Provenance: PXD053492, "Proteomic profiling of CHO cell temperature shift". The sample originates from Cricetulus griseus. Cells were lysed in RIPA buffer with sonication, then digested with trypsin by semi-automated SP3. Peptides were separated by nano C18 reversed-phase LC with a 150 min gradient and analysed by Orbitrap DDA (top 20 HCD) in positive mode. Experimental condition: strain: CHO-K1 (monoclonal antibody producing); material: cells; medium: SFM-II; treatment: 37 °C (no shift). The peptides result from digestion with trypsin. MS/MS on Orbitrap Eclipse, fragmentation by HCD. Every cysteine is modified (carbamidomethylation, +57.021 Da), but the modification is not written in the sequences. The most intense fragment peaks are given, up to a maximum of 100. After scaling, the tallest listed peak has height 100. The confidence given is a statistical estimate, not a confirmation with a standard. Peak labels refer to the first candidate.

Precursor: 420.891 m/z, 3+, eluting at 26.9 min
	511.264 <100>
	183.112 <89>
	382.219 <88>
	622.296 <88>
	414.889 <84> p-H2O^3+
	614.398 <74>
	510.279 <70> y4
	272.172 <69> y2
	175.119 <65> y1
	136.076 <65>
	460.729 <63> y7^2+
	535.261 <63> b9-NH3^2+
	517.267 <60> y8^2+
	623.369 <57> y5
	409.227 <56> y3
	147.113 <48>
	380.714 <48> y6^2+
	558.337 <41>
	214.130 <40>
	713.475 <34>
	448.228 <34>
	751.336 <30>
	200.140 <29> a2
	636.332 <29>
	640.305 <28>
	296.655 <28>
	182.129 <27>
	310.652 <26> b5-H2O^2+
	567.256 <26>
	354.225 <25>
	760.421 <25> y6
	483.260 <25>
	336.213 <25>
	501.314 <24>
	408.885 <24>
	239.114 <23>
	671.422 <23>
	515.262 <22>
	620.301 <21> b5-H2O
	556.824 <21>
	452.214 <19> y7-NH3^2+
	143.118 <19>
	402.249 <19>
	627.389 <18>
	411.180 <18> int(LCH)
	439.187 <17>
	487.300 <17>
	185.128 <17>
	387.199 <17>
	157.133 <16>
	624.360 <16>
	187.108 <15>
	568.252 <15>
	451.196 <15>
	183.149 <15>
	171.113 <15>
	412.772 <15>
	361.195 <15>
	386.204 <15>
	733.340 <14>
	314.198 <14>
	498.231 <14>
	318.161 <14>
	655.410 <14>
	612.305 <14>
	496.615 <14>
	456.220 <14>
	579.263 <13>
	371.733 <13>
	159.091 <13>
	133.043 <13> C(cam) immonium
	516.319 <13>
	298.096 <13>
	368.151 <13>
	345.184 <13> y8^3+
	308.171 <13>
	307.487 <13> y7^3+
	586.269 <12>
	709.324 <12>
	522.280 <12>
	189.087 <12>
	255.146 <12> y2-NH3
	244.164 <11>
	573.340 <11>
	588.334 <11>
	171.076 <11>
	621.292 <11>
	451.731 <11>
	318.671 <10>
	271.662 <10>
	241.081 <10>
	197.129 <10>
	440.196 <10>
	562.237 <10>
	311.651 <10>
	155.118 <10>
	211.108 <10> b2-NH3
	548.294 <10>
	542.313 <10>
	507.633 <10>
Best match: QVLCHLTHPR (high)
Modified residues: only the fixed ones | Matched intensity: 32% | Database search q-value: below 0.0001 | Protein: Tubulin tyrosine ligase-like family, member 12 (Ttll12, G3HXU0) | Protein positions: 324-333 | Order not fixed by the main ion series: Q1-V2
Looks chimeric with: RGPAEESSSWR, 3+, precursor 421.20. Ions: 214.13 b2; 361.20 y2; 382.22 b4; 448.23 y3; 511.26 b5; 622.30 y5; 640.31 b6; 751.34 y6